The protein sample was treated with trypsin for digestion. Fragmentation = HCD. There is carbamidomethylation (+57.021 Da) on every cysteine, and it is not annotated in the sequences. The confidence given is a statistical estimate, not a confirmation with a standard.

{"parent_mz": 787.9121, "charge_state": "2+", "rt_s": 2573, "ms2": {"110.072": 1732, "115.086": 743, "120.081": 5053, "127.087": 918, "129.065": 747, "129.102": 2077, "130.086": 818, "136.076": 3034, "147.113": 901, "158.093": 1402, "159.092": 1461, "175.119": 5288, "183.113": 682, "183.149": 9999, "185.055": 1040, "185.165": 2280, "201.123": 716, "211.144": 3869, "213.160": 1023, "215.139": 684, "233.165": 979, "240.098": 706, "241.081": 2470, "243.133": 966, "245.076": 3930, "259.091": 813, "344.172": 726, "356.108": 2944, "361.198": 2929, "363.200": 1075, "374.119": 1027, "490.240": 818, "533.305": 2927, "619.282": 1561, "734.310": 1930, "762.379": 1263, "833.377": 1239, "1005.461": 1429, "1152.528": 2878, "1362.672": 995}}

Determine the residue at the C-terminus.
It is arginine (R).

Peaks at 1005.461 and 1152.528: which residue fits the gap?
The spacing comes out at 147.067. That corresponds to phenylalanine (F), residue mass 147.068.

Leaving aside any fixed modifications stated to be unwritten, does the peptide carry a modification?
Modifications to report: none.

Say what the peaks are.
175.119: y1 +R, 363.200: y3 +ST, 533.305: y5 +AV, 762.379: y7 +ND, 1005.461: y9 +NE, 1152.528: y10 +F, 1362.672: y12 +PI, 213.160: b2 +VI, 158.093: y1-NH3, 185.165: a2, 120.081: imm. F

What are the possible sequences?
VIPIFNENDAVSTR [99%]

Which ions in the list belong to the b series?
b2.

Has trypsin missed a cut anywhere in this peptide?
No missed cleavages.